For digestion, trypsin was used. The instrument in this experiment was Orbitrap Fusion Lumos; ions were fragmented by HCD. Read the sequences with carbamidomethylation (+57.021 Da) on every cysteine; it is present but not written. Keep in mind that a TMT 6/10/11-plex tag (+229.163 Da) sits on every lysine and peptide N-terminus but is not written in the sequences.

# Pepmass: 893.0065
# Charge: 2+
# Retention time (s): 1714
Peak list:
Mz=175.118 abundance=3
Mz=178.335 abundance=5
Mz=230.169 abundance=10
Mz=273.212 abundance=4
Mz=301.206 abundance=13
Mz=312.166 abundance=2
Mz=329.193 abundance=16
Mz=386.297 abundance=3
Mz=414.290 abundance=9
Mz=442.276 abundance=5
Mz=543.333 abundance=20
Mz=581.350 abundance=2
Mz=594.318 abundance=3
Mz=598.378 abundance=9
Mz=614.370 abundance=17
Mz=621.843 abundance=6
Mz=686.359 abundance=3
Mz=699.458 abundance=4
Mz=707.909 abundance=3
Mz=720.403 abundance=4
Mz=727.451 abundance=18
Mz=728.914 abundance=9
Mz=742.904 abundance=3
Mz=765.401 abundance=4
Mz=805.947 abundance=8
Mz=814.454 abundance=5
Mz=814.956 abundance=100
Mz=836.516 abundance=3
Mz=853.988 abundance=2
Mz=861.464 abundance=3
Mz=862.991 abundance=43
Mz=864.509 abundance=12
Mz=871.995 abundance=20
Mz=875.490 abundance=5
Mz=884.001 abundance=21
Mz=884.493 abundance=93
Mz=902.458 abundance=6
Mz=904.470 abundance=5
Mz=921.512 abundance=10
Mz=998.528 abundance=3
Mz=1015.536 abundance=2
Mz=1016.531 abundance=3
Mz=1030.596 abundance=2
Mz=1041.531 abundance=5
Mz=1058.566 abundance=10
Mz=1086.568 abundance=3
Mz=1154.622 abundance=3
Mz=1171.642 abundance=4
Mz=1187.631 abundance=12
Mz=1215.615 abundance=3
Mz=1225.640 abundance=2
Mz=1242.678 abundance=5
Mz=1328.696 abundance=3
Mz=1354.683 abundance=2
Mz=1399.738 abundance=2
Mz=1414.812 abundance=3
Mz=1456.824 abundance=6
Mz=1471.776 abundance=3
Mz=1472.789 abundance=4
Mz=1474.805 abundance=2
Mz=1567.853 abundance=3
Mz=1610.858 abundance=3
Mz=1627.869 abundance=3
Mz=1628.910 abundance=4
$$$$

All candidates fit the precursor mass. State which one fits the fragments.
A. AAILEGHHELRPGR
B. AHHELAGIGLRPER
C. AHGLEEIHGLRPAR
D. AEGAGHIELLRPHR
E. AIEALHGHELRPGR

E. Matched ions (b and y): 12 for A, 4 for B, 4 for C, 4 for D and 21 for E.

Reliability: very high, 99%
Marked peaks: 175.118 [y1]; 230.169 [cleaved tag]; 273.212 [a1]; 301.206 [b1]; 312.166 [y3-NH3]; 329.193 [y3]; 386.297 [a2]; 414.290 [b2]; 543.333 [b3]; 581.350 [y5-NH3]; 594.318 [b9++]; 598.378 [y5]; 614.370 [b4]; 621.843 [y11++]; 686.359 [y12++]; 699.458 [a5]; 720.403 [b11-NH3++]; 727.451 [b5]; 728.914 [b11++]; 742.904 [y13++]; 805.947 [b13++]; 836.516 [a6]; 864.509 [b6]; 884.001 [precursor-H2O++]; 884.493 [precursor-NH3++]; 904.470 [y8-NH3]; 921.512 [y8]; 1041.531 [y9-NH3]; 1058.566 [y9]; 1154.622 [y10-NH3]; 1171.642 [y10]; 1187.631 [b9]; 1225.640 [y11-NH3]; 1242.678 [y11]; 1354.683 [y12-NH3]; 1456.824 [b11]